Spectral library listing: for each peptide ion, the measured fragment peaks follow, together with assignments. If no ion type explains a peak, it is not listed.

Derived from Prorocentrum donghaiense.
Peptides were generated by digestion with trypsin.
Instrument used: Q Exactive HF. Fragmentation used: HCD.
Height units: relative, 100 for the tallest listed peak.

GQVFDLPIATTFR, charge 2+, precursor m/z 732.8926
101.071	4	imm. Q
120.081	20	imm. F
158.092	4	a2
169.060	22	b2-NH3
175.119	15	y1
183.149	5	internal LP-CO
186.087	100	b2
200.139	2	internal QV-CO
201.123	4	internal DL-CO
211.143	4	internal LP
219.149	7	internal VF-CO
228.134	2	internal QV
229.117	3	internal DL
235.107	10	internal FD-CO
247.143	4	internal VF
257.160	2	a3
263.102	4	internal FD
268.128	2	b3-NH3
282.180	2	internal PIA
285.155	24	b3
322.187	2	y2
362.170	14	internal VFD
376.186	2	internal FDL
423.235	3	y3
524.285	5	y4
529.240	2	b5-H2O
547.251	1	b5
595.319	6	y5
660.335	2	b6
708.404	3	y6
787.438	2	y7-H2O
788.430	4	y7-NH3
805.455	74	y7
918.538	26	y8
1033.564	23	y9
1180.631	27	y10
1279.703	9	y11
Estimated confidence: 99%